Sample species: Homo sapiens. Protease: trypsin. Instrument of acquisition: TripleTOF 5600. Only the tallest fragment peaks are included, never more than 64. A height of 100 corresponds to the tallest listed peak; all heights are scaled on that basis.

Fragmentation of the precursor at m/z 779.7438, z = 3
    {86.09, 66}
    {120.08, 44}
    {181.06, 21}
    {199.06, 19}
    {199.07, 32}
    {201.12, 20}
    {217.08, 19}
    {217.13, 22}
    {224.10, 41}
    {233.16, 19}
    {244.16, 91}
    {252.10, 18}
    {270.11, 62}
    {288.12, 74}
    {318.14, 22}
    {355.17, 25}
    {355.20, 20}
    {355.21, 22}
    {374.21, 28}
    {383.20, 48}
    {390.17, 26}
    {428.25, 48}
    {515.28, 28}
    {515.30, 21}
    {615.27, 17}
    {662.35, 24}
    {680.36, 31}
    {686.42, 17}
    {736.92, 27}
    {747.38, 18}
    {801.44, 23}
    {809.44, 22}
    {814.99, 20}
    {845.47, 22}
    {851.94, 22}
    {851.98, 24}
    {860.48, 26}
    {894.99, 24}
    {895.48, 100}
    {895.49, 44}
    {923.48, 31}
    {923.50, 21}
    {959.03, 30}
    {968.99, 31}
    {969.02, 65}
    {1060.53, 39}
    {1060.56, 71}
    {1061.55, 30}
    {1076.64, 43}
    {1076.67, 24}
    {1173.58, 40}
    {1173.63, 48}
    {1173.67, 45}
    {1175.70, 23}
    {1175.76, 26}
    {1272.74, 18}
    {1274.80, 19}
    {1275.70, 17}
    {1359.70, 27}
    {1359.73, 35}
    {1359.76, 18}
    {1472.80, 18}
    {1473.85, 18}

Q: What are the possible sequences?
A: ESALFSTELSVLHNFFSPSPK - very high, 99%

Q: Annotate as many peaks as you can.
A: 120.08 (immonium F) | 199.07 (b2-H2O+) | 217.08 (b2+) | 244.16 (y2+) | 270.11 (b3-H2O+) | 288.12 (b3+) | 428.25 (y4+) | 515.28 (y5+) | 662.35 (y6+) | 680.36 (y12++) | 851.94 (y15++) | 895.48 (y16++) | 923.48 (y8+) | 968.99 (y17++) | 1060.53 (y9+) | 1359.70 (y12+) | 1472.80 (y13+)

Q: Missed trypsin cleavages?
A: Zero.